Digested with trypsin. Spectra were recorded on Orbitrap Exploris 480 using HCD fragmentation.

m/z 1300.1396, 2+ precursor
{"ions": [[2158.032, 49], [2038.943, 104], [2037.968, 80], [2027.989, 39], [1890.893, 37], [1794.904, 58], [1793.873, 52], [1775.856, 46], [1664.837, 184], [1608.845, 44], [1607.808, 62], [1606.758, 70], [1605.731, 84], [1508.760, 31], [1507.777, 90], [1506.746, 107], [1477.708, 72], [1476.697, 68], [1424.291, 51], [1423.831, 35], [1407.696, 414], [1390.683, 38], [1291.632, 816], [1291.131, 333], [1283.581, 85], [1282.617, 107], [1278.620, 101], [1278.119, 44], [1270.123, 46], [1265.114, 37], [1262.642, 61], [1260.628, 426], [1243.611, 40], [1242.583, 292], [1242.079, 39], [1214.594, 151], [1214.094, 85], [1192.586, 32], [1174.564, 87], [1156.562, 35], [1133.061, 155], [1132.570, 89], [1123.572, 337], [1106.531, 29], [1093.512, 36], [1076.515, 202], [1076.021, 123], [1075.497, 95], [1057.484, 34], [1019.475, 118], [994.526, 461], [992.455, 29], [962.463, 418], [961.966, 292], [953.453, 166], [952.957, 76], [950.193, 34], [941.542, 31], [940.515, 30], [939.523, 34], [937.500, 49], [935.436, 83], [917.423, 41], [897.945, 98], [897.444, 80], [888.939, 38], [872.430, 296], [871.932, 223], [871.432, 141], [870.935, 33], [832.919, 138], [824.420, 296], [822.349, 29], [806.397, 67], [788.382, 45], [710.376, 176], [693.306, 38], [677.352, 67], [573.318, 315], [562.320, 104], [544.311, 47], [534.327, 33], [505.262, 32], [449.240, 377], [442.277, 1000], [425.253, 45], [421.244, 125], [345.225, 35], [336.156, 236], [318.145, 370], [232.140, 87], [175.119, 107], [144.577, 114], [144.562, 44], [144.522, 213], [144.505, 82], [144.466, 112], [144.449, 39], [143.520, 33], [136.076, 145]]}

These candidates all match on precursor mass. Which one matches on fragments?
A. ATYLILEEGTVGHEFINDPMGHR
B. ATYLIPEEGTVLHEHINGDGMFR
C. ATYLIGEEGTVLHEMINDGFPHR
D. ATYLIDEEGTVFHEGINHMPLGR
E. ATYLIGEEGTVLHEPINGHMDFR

D fits best. Matched b and y ions per candidate: 9 for A, 9 for B, 9 for C, 36 for D and 9 for E.

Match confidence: firm, 99%
Assignments: 136.076: imm(Y); 175.119: y1; 232.140: y2; 318.145: b3-18; 336.156: b3; 345.225: y3; 421.244: a4; 425.253: y4-17; 442.277: y4; 449.240: b4; 505.262: internal YLID; 534.327: a5; 544.311: b5-18; 562.320: b5; 573.318: y5; 677.352: b6; 710.376: y6; 788.382: b7-18; 806.397: b7; 824.420: y7; 832.919: y15(2+); 888.939: y16-17(2+); 897.444: y16(2+); 897.945: y16(2+) M+1; 917.423: b8-18; 935.436: b8; 937.500: y8; 952.957: y17-18(2+); 953.453: y17-17(2+); 961.966: y17(2+); 962.463: y17(2+) M+1; 992.455: b9; 994.526: y9; 1019.475: y18(2+); 1075.497: b10-18; 1076.021: y19(2+); 1076.515: y19(2+) M+1; 1093.512: b10; 1106.531: y10-17; 1123.572: y10; 1132.570: y20(2+); 1174.564: b11-18; 1192.586: b11; 1214.094: y21(2+); 1214.594: y21(2+) M+1; 1243.611: y11-17; 1260.628: y11; 1291.131: parent-18(2+); 1291.632: parent-17(2+); 1390.683: y12-17; 1407.696: y12; 1476.697: b13; 1477.708: b13 M+1; 1506.746: y13; 1605.731: b14; 1607.808: y14; 1664.837: y15; 1775.856: b16; 1793.873: y16; 2037.968: y18